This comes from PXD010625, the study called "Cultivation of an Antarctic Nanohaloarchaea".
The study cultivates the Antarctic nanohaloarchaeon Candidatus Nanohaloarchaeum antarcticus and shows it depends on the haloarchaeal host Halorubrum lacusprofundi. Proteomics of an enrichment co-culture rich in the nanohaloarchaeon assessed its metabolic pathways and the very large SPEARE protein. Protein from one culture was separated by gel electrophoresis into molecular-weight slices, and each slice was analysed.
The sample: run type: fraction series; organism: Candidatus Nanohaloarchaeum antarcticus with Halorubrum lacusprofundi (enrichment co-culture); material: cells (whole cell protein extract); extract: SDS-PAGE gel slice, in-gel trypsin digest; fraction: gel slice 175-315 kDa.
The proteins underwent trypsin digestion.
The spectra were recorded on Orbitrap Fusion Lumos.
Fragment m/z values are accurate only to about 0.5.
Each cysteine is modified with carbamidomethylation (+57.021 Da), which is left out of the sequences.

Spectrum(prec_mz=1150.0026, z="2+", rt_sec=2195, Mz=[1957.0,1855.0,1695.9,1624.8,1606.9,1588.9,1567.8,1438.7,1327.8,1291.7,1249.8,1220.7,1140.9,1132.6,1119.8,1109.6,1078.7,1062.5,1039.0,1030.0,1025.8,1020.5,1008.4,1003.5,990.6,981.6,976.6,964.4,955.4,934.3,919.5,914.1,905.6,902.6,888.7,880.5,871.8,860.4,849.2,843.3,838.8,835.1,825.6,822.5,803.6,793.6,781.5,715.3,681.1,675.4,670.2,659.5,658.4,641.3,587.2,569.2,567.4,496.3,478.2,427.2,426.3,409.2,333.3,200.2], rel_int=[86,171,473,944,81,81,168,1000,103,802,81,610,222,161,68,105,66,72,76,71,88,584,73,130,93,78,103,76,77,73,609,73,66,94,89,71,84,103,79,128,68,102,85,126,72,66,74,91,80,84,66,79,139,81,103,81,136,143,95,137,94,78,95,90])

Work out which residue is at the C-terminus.
Arginine (R)

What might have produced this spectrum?
QVDTCAGEFAAETPYYYSAR
Assignment confidence: firm

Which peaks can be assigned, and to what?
[(333.3, "y3 +SAR"), (496.3, "y4 +Y"), (822.5, "y6 +YY"), (919.5, "y7 +P"), (1020.5, "y8 +T"), (1220.7, "y10 +AE"), (1291.7, "y11 +A"), (1438.7, "y12 +F"), (1567.8, "y13 +E"), (1624.8, "y14 +G"), (1695.9, "y15 +A"), (1957.0, "y17 +TC"), (675.4, "b6"), (1008.4, "b9 +GEF"), (478.2, "y4-H2O"), (641.3, "y5-H2O"), (902.6, "y7-NH3"), (1003.5, "y8-NH3"), (426.3, "b4-H2O"), (427.2, "b4-NH3"), (587.2, "b5-NH3"), (658.4, "b6-NH3"), (715.3, "b7-NH3"), (843.3, "b8-H2O"), (990.6, "b9-H2O"), (1062.5, "b10-NH3"), (200.2, "a2"), (1132.6, "y9-NH3 or b11-H2O"), (1140.9, "parent-H2O++")]

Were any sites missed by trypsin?
None.

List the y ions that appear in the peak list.
y3, y4, y6, y7, y8, y10, y11, y12, y13, y14, y15 and y17.

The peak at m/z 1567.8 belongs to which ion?
m/z 1567.8 is assigned as y13, that is, the last 13 residues (EFAAETPYYYSAR), charge 1+.